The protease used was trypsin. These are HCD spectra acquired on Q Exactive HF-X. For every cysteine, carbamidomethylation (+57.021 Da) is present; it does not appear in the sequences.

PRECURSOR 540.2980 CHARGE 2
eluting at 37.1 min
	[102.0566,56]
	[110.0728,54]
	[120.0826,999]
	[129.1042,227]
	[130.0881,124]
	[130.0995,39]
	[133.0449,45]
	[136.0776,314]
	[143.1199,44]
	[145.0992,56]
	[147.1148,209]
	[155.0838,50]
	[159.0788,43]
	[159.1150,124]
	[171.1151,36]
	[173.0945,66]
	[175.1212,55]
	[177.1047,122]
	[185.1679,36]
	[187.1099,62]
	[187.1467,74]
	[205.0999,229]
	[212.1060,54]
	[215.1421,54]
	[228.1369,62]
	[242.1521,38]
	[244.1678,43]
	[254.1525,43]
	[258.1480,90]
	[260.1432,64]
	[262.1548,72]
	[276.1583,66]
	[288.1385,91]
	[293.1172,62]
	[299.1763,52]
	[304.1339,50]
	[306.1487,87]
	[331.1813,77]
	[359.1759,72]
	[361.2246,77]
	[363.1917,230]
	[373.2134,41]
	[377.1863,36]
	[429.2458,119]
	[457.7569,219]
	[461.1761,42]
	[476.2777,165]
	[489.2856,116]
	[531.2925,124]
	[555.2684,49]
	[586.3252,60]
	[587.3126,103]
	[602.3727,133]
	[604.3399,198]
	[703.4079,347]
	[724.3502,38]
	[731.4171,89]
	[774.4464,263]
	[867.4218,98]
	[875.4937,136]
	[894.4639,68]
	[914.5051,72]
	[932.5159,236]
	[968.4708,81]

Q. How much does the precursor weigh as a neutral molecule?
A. Result 1078.581 Da; calc: (m/z − 1.00728) × 2.

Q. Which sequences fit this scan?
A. FGTAVQISEK
Posterior probability: 0.99

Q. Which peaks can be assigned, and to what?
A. y1 at 147.1148 | y2 at 276.1583 | y3 at 363.1917 | y4 at 476.2777 | y5 at 604.3399 | y6 at 703.4079 | y7 at 774.4464 | y8 at 875.4937 | y9 at 932.5159 | b2 at 205.0999 | b3 at 306.1487 | b4 at 377.1863 | y1-H2O at 129.1042 | y1-NH3 at 130.0881 | y2-H2O at 258.1480 | y5-H2O at 586.3252 | y5-NH3 at 587.3126 | y8-H2O++ at 429.2458 | y9-H2O at 914.5051 | y9-H2O++ at 457.7569 | b3-H2O at 288.1385 | b4-H2O at 359.1759 | a2 at 177.1047 | parent-H2O++ at 531.2925 | AV-CO internal at 143.1199 | TA-CO internal at 145.0992 | TA-H2O internal at 155.0838 | GT internal at 159.0788 | AV internal at 171.1151 | TA internal at 173.0945 | VQ internal at 228.1369 | QI internal at 242.1521 | AVQ internal at 299.1763 | immonium E at 102.0566 | immonium F at 120.0826

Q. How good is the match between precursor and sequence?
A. We calculate m/z 540.2902, so the error is +14.4 ppm.

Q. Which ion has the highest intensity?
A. The identity of the m/z 120.0826 peak is immonium F: the immonium ion of phenylalanine.